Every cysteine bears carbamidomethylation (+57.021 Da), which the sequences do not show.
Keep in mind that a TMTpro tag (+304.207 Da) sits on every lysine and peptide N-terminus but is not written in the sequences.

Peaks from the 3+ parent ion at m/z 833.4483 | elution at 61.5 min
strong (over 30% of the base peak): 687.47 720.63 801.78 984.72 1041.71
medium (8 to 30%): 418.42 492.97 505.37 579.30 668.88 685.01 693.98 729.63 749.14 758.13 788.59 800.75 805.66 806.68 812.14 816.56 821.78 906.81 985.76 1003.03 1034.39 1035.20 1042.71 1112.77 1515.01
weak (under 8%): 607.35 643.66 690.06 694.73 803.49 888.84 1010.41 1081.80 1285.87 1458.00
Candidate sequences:
1. LSPGSGGPEAQTAGPVTPASISGR (confidence 0.90)
Chemical formula: C100[13C]7H177N29[15N]2O37 | Cleavages seen: 11 of 23 | Protein: Pericentrin (PCNT, O95613) | Observed mass: 2497.323 Da | Stretches of unproven order: P3-G6, G7-Q11, P18-S20, I21-R24
Identified fragments:
ion	m/z
b13-18^2+	720.63
y11	1041.71
y10	984.72
y7	687.47
b14^2+	758.13
y8	788.59
b17^2+	906.81
b12-18^2+	685.01
b12^2+	693.98
b2	505.37
b20^2+	1034.39
b14-18^2+	749.14
y10^2+	492.97
b1	418.42
y12	1112.77
y11 iso1	1042.71
b15^2+	806.68
b14	1515.01
b13^2+	729.63
y10 iso1	985.76
b11^2+	643.66
b21-18^2+	1081.80
b13	1458.00
y13^2+	607.35
b6	803.49
b11	1285.87

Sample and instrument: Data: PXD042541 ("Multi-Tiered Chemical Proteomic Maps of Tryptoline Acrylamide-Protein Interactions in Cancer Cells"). Source species: Homo sapiens. Sample conditions: strain: Ramos; material: cells. Enzyme used for proteolysis: trypsin. The data were collected using CID fragmentation. MS2 resolution: low (0.5 m/z tolerance).